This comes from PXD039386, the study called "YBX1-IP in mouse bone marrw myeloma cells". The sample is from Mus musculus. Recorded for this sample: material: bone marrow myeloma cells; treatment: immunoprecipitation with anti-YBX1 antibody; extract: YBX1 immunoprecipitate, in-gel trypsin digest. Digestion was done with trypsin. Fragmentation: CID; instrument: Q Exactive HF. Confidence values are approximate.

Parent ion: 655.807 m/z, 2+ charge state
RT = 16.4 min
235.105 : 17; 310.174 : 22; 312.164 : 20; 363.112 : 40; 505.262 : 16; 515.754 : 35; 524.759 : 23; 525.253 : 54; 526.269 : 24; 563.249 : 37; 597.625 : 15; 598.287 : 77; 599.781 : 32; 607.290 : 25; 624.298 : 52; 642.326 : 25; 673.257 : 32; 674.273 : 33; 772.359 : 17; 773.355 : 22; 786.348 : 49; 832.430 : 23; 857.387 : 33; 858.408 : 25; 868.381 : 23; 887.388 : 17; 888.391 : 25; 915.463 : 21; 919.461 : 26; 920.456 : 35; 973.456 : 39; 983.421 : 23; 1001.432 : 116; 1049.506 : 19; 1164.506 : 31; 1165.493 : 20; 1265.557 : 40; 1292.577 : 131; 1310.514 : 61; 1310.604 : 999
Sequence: DFESH[Carbamidomethyl]ITNYK 90%
Modifications: carbamidomethylation on H5
Calculated mass: 1309.5939 Da
Share of listed intensity explained: 63%
Backbone bonds with an ion: 9 of 9
Precursor neutral mass: 1309.599 Da
Order not shown by the fragments: none
Labelled peaks: a2+ at 235.105, y2+ at 310.174, y8-H2O++ at 515.754, y8++ at 524.759, y9++ at 598.287, b5+ at 673.257, b6+ at 786.348, y6+ at 832.430, b7+ at 887.388, y7+ at 919.461, b8-H2O+ at 983.421, b8+ at 1001.432, b9+ at 1164.506, prec+ at 1310.604